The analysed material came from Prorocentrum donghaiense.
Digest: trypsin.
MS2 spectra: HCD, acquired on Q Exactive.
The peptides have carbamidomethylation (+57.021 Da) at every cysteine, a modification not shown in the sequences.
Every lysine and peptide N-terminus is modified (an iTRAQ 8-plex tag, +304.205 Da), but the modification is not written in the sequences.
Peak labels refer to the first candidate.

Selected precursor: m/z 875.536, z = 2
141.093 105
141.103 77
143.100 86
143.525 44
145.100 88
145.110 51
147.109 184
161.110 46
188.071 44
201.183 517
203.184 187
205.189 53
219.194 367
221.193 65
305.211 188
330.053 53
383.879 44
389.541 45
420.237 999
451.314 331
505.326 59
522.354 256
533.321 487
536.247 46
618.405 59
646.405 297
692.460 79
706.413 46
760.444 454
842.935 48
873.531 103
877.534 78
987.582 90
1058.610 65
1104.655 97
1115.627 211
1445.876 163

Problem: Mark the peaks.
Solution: 451.314 = y(1) +K; 522.354 = y(2) +A; 692.460 = y(4) +GI; 877.534 = y(6) +NA; 1104.655 = y(8) +NI; 420.237 = b(1) +D; 533.321 = b(2) +L; 646.405 = b(3) +L; 760.444 = b(4) +N; 873.531 = b(5) +I; 987.582 = b(6) +N; 1058.610 = b(7) +A; 1115.627 = b(8) +G; 505.326 = a(2); 618.405 = a(3); 305.211 = cleaved tag

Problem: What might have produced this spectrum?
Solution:
  DLLNINAGIAK (99%)

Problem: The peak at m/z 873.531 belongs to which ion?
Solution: m/z 873.531 is identified as b(5), representing the first 5 residues (DLLNI), charge 1+.

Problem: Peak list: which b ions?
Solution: b1, b2, b3, b4, b5, b6, b7 and b8.